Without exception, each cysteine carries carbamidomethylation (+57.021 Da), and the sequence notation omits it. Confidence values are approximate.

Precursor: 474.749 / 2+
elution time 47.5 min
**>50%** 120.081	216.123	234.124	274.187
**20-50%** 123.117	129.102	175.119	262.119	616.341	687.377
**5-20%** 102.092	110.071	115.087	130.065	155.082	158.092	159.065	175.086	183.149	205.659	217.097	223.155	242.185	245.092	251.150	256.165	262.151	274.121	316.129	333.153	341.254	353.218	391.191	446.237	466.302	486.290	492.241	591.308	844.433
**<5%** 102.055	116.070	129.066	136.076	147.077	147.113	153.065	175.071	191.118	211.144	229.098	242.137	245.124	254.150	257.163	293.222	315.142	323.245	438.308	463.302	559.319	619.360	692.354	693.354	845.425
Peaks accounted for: 175.119 is y1 | 274.187 is y2 | 446.237 is y4 | 559.319 is y5 | 616.341 is y6 | 687.377 is y7 | 262.119 is b2 | 333.153 is b3 | 158.092 is y1-NH3 | 257.163 is y2-NH3 | 245.092 is b2-NH3 | 315.142 is b3-H2O | 316.129 is b3-NH3 | 234.124 is a2 | 129.066 is int. AG | 120.081 is Imm-F
Possible identities:
- NFAGIGDVR [99%]
Theoretical neutral mass: 947.4825 Da
Bond coverage: 6 of 8
Order not fixed by the main ion series: N1-F2, G6-D7

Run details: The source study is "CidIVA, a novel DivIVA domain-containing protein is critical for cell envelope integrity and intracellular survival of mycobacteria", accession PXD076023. The sample: organism: Mycobacterium smegmatis; material: cell lysate immunoprecipitate; treatment: anti-FLAG pull-down; time: 12 h growth. Peptides were generated by digestion with trypsin. Measured on orbitrap (HCD).